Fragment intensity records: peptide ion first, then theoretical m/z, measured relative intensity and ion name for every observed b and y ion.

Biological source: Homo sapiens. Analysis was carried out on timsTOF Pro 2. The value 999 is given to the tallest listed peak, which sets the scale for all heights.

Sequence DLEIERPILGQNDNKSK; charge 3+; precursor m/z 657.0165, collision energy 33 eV
peak(1378.733, 155) "b12"
peak(1213.654, 319) "y11"
peak(1136.631, 247) "b10"
peak(1116.601, 417) "y10"
peak(1079.609, 293) "b9"
peak(1003.517, 510) "y9"
peak(966.525, 258) "b8"
peak(890.433, 505) "y8"
peak(870.966, 999) "y15^2"
peak(853.441, 175) "b7"
peak(833.411, 366) "y7"
peak(806.444, 443) "y14^2"
peak(756.389, 232) "b6"
peak(749.902, 540) "y13^2"
peak(705.353, 433) "y6"
peak(689.870, 407) "b12^2"
peak(685.381, 304) "y12^2"
peak(607.330, 376) "y11^2"
peak(591.310, 288) "y5"
peak(476.283, 185) "y4"
peak(445.720, 397) "y8^2"
peak(378.698, 479) "b6^2"
peak(358.161, 592) "b3"
peak(229.118, 654) "b2"

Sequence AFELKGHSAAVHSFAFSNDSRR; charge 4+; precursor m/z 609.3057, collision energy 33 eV
peak(923.441, 490) "y17^2"
peak(826.400, 999) "y15^2"
peak(782.884, 960) "y14^2"
peak(734.354, 607) "y6"
peak(662.313, 803) "y11^2"
peak(593.784, 911) "y10^2"
peak(418.252, 264) "y3"

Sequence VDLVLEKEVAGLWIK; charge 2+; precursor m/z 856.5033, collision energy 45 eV
peak(1565.894, 128) "b14"
peak(1452.810, 358) "b13"
peak(1384.820, 477) "y12"
peak(1285.751, 385) "y11"
peak(1266.730, 238) "b12"
peak(1172.667, 477) "y10"
peak(1153.646, 578) "b11"
peak(1096.625, 724) "b10"
peak(1043.625, 632) "y9"
peak(1025.588, 825) "b9"
peak(926.519, 605) "b8"
peak(915.530, 449) "y8"
peak(797.477, 889) "b7"
peak(786.487, 559) "y7"
peak(687.419, 999) "y6"
peak(669.382, 760) "b6"
peak(616.382, 532) "y5"
peak(559.360, 477) "y4"
peak(540.339, 559) "b5"
peak(446.276, 440) "y3"
peak(427.255, 706) "b4"
peak(328.187, 917) "b3"
peak(260.197, 898) "y2"

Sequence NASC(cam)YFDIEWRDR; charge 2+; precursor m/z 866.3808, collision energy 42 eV
peak(1557.643, 262) "b12"
peak(1299.612, 406) "y9"
peak(1136.548, 669) "y8"
peak(989.480, 415) "y7"
peak(874.453, 660) "y6"
peak(858.309, 999) "b7"
peak(761.369, 737) "y5"
peak(743.282, 415) "b6"
peak(632.326, 347) "y4"
peak(433.150, 432) "b4"

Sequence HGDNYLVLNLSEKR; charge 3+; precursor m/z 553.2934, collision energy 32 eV
peak(958.568, 101) "y8"
peak(912.457, 218) "b8"
peak(859.500, 644) "y7"
peak(799.373, 710) "b7"
peak(746.416, 609) "y6"
peak(700.305, 908) "b6"
peak(632.373, 629) "y5"
peak(587.221, 999) "b5"
peak(519.289, 517) "y4"
peak(424.158, 320) "b4"
peak(350.656, 502) "b6^2"

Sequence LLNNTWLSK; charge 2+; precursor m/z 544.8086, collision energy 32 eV
peak(975.526, 624) "y8"
peak(862.442, 999) "y7"
peak(748.399, 89) "y6"
peak(634.356, 526) "y5"
peak(533.308, 428) "y4"
peak(234.145, 669) "y2"
peak(227.175, 482) "b2"

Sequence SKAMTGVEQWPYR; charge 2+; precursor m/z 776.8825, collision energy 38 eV
peak(1337.631, 336) "y11"
peak(1135.553, 428) "y9"
peak(1034.505, 462) "y8"
peak(878.416, 999) "y6"
peak(749.373, 437) "y5"
peak(675.349, 403) "b7"
peak(621.314, 462) "y4"
peak(418.212, 445) "b4"

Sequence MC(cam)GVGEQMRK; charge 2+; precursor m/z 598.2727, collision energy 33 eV
peak(1064.498, 469) "y9"
peak(904.467, 429) "y8"
peak(847.445, 442) "y7"
peak(762.291, 355) "b7"
peak(748.377, 999) "y6"
peak(691.356, 543) "y5"
peak(562.313, 355) "y4"
peak(448.168, 409) "b4"
peak(434.254, 537) "y3"
peak(349.100, 630) "b3"
peak(292.078, 516) "b2"